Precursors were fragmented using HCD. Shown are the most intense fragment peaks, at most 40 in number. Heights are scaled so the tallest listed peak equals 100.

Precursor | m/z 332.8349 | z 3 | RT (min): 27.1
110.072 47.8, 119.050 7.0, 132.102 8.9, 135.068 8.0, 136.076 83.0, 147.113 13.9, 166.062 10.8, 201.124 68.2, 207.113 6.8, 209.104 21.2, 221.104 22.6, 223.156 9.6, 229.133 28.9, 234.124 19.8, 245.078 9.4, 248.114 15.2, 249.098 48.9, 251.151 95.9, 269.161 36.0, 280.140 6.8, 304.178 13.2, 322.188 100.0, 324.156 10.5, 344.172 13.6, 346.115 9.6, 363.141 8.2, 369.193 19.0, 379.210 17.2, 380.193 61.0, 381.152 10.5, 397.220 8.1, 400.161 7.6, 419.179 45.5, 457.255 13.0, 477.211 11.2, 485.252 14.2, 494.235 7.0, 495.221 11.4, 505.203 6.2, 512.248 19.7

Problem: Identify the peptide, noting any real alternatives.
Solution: LHAYDQHL
Reliability: very high

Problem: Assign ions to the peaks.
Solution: 132.10 = y1 | 269.16 = y2 | 397.22 = y3 | 512.25 = y4 | 251.15 = b2 | 322.19 = b3 | 485.25 = b4 | 379.21 = y3-H2O | 380.19 = y3-NH3 | 494.24 = y4-H2O | 495.22 = y4-NH3 | 248.11 = y4-NH3²⁺ | 304.18 = b3-H2O | 234.12 = b4-H2O²⁺ | 223.16 = a2 | 457.26 = a4 | 209.10 = HA internal | 381.15 = DQH internal | 110.07 = immonium H | 136.08 = immonium Y

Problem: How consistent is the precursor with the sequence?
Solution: Calc. m/z 332.8348, error +0.4 ppm.

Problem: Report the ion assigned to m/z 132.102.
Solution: The peak at m/z 132.102 is assigned to y1, which represents the last residue (L), charge 1+.

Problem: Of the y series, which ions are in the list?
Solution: y1, y2, y3 and y4.

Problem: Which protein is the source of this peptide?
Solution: U6 snRNA-associated Sm-like protein LSm3 (LSM3, P62310), residues 43 to 50.